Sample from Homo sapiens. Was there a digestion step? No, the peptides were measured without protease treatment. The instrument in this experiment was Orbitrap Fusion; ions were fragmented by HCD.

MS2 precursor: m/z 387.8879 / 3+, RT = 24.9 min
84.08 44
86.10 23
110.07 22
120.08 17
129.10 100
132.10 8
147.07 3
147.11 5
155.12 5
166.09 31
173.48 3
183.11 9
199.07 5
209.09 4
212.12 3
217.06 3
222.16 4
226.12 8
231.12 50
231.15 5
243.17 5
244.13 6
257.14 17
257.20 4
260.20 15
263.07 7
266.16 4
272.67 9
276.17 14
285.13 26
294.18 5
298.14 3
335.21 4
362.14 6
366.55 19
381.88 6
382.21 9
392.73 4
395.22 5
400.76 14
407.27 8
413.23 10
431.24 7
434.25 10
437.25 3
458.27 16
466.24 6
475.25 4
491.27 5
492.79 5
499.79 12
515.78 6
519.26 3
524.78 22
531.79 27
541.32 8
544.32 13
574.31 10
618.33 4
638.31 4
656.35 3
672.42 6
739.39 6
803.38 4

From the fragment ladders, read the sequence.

With m/z 387.8879 and charge 3+, the precursor has a neutral mass of 1160.642 Da.

Reading the y ions from the C-terminus, with water plus a proton (19.018) as the start:
y1 132.10: +113.08 = L/I
y2 260.20: +128.10 = K
y3 407.27: +147.07 = F
y4 544.32: +137.05 = H
y5 672.42: +128.10 = K
From the last y ion up to MH+: 489.23 = a stretch of undetermined residues

b series from the N-terminal end, starting value H+ (1.007):
b 362.14: +361.13 = a stretch of undetermined residues
b 618.33: +256.19 = possibly K + K

Joining the ladders at b 362.14 and y 672.42: 128.10 = K

Putting the steps together: <361.13>KKHFKL. This is not a full sequence. L is written for L/I.

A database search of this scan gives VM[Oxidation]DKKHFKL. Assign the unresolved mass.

VM[Oxidation]D weighs 361.131, for the gap of 361.13.
The whole peptide comes to 1160.638 Da, against 1160.642 measured.

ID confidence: confident
Interpreted peaks: [(84.08, "imm K-NH3"), (86.10, "imm L/I"), (110.07, "imm H"), (120.08, "imm F"), (132.10, "y1+"), (183.11, "b2-CH4SO+"), (243.17, "y2-NH3+"), (260.20, "y2+"), (272.67, "y4++"), (298.14, "b3-CH4SO+"), (362.14, "b3+"), (366.55, "parent-CH4SO+++"), (381.88, "parent-H2O+++"), (382.21, "parent-NH3+++"), (400.76, "y6++"), (407.27, "y3+"), (413.23, "internal-KHF"), (458.27, "y7++"), (499.79, "y8-CH4SO++"), (515.78, "b8++"), (519.26, "internal-M[Oxidation]DKK"), (531.79, "y8++"), (541.32, "internal-KKHF"), (544.32, "y4+"), (618.33, "b5+"), (672.42, "y5+")]